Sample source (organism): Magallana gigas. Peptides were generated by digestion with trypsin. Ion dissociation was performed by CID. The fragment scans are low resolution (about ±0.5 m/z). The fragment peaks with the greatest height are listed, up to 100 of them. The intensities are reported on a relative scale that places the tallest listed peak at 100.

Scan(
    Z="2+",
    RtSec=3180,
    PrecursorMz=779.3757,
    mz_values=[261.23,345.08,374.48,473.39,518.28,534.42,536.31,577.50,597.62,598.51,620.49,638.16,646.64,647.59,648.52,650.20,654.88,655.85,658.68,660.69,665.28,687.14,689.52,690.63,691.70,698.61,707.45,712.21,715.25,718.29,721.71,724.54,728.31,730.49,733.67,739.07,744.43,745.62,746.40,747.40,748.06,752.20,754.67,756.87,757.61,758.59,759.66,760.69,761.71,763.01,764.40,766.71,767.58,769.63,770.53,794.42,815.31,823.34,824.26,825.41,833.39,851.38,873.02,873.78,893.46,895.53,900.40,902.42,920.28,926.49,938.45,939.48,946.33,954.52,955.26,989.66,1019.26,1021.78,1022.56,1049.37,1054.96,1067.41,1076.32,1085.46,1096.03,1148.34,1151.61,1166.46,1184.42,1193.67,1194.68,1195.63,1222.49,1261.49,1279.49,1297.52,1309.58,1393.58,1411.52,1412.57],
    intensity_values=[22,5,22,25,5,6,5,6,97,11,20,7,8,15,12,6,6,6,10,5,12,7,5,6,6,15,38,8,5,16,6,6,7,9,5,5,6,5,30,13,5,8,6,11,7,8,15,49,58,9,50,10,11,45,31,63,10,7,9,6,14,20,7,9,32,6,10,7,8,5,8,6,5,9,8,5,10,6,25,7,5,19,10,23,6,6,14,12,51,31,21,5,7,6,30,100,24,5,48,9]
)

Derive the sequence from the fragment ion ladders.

The neutral mass calculated from the precursor m/z 779.3757 and charge 2+ is 1556.737 Da.

y ions read from the C-terminal end; the starting point is water plus a proton (19.018):
y2 261.23: +242.21 = a gap that may be E + L/I, or K/Q + N (this step gives no order)
y3 374.48: +113.25 = L/I
y4 473.39: +98.91 = V
y5 620.49: +147.10 = a mass that would fit F, or M(+15.99)
y6 707.45: +86.96 = S
y7 794.42: +86.97 = S
y8 893.46: +99.04 = V
y9 1022.56: +129.10 = E
y10 1151.61: +129.05 = E
y11 1222.49: +70.88 = A
y12 1309.58: +87.09 = S
From the final y ion to the whole peptide (MH+): 248.16 = a gap that may be F + T, or M(+15.99) + T (this step gives no order)

b ladder as read from the N-terminus, with a proton (1.007) as the base:
b? 536.31: +535.30 = unidentified residues
b? 665.28: +128.97 = E
b? 764.40: +99.12 = V
b? 851.38: +86.98 = S
b? 938.45: +87.07 = S
b? 1085.46: +147.01 = a mass that would fit F, or M(+15.99)
b? 1184.42: +98.96 = V
b? 1297.52: +113.10 = L/I
b? 1411.52: +114.00 = N
Subtract the last b ion from the whole peptide (MH+, less water): 128.21 = K/Q

Result: <gap 248.16>SAEEVSS<gap 147.01>VLN(K/Q), incomplete where a mass is shown. L stands for leucine or isoleucine, which have the same mass.

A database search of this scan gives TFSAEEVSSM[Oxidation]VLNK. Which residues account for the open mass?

The gap of 248.16 is TF, calculated 248.116.
The gap of 147.01 is M[Oxidation], calculated 147.035.
Calculated mass 1556.739 Da; observed 1556.737 Da.

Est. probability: 99%
Fragment ions:
y2: 261.23
y3: 374.48
y4: 473.39
y5: 620.49
y6: 707.45
y7: 794.42
y8: 893.46
y9: 1022.56
y10: 1151.61
y11: 1222.49
y12: 1309.58
b5: 536.31
b6: 665.28
b7: 764.40
b8: 851.38
b9: 938.45
b10: 1085.46
b11: 1184.42
b12: 1297.52
b13: 1411.52
y6-H2O: 689.52
b5-H2O: 518.28
b7-H2O: 746.40
b8-H2O: 833.39
b9-H2O: 920.28
b10-H2O: 1067.41
b11-H2O: 1166.46
b12-H2O: 1279.49
b13-H2O: 1393.58
b7-H2O iso1: 747.40
b9 iso1: 939.48
b13 iso1: 1412.57